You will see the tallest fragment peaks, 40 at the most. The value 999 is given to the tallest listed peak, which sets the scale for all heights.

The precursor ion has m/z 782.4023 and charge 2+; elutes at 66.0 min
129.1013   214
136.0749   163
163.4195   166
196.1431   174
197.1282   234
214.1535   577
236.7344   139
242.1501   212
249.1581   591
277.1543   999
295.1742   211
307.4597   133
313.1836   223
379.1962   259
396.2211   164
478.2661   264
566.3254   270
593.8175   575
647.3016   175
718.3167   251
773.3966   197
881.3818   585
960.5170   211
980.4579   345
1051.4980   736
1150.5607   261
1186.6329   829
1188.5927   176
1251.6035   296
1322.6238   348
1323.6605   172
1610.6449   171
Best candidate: QIATVAVYAEDQQK (fairly confident)
Modified residues: none; Elemental formula: C68H110N18O24; Theoretical neutral mass: 1562.7940 Da; Error: -2.5 ppm; Share of listed intensity explained: 51%; Bonds covered: 8 of 13; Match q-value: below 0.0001; Protein's organism: Bacillus atrophaeus; Residues the ladder does not order: Q1-I2, E10-K14
Assignments: 1051.50 = y9, 881.38 = y7, 214.15 = a2, 1322.62 = y12, 980.46 = y8, 1251.60 = y11, 566.33 = b6-H2O, 1150.56 = y10, 718.32 = y6, 313.18 = b3, 129.10 = y1-H2O, 242.15 = b2, 295.17 = b3-H2O, 773.40 = precursor-H2O^2+, 647.30 = y5, 396.22 = b4-H2O, 136.07 = Y immonium

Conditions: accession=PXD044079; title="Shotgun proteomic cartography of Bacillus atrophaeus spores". Biological source: Bacillus atrophaeus ATCC 9372. Recorded for this sample: strain: ATCC 9372; material: spores; extract: SDS-PAGE single band, trypsin digest. The peptides come from proteins digested with trypsin. Source instrument: Q Exactive HF.